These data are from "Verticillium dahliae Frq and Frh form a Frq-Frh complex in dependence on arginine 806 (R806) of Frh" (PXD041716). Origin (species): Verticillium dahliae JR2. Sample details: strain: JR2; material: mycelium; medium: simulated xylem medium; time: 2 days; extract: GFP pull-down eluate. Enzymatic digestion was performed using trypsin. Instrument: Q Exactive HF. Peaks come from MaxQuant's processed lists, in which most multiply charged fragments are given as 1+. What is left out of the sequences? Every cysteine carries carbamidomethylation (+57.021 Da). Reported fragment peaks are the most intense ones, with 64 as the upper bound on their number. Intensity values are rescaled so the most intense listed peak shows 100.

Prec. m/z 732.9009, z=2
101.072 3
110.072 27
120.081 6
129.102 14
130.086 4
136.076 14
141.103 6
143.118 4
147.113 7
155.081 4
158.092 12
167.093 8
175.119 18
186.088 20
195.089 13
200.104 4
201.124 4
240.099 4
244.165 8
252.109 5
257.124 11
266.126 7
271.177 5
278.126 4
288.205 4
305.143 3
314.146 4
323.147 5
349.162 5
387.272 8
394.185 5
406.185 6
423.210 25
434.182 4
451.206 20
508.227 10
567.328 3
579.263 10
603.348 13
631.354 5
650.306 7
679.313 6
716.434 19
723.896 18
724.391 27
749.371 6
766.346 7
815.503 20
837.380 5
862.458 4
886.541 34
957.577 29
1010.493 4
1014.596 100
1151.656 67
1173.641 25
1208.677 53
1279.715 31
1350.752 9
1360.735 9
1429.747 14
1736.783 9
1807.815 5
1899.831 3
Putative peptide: NAAGHGAAVLSEVLR
Conf.: 99%
Molecular formula: C62H105N21O20
Calculated monoisotopic mass: 1463.7845 Da
Explained intensity: 79%
Cleavages seen: 13 of 14
Organism: Verticillium dahliae
Residues whose order the peaks leave open: S11-E12
Identified fragments:
immonium H	110.072
a2	158.092
internal GH-CO	167.093
y1	175.119
b2	186.088
internal GH	195.089
internal AAG	200.104
internal LS	201.124
b3-NH3	240.099
internal GHG	252.109
b3	257.124
internal AGH	266.126
y2-NH3	271.177
y2	288.205
b4	314.146
internal AGHG	323.147
y3	387.272
a5	423.210
b5-NH3	434.182
b5	451.206
b6	508.227
y11-H2O++	567.328
b7	579.263
y5	603.348
y13-H2O++	631.354
b8	650.306
y6	716.434
precursor-H2O++	723.896
precursor-NH3++	724.391
b9	749.371
y7	815.503
b10	862.458
y8	886.541
y9	957.577
y10	1014.596
y11	1151.656
y12	1208.677
y13	1279.715
y14	1350.752